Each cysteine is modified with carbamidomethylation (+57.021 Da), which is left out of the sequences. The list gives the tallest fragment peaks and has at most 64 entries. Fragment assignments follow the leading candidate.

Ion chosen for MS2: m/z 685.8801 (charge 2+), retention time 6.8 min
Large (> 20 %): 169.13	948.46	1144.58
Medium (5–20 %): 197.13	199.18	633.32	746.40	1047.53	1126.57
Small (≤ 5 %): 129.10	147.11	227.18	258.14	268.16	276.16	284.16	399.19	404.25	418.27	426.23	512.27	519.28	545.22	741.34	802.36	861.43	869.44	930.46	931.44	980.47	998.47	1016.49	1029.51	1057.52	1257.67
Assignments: 129.10 (y1-18); 147.11 (y1); 169.13 (internal-PV-28); 197.13 (internal-PV); 199.18 (a2); 227.18 (b2); 258.14 (y2-18); 276.16 (y2); 284.16 (internal-PVS); 399.19 (internal-PVSD); 404.25 (y3); 512.27 (internal-PVSDI); 519.28 (y4); 633.32 (y5); 746.40 (y6); 861.43 (y7); 930.46 (y8-18); 931.44 (y8-17); 948.46 (y8); 1029.51 (y9-18); 1047.53 (y9); 1126.57 (y10-18); 1144.58 (y10); 1257.67 (y11)
Best match: LIPVSDINDKEK (almost certain)
Chemical formula: C60H103N15O21; Calculated monoisotopic mass: 1369.7453 Da; Error: +0.3 ppm; Backbone bonds with an ion: 11 of 11; Measured neutral mass: 1369.746 Da; Residues whose order the peaks leave open: none

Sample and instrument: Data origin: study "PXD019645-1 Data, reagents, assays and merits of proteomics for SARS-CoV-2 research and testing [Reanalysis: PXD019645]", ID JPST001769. Protease: trypsin. Instrument for these spectra: Orbitrap Fusion Lumos.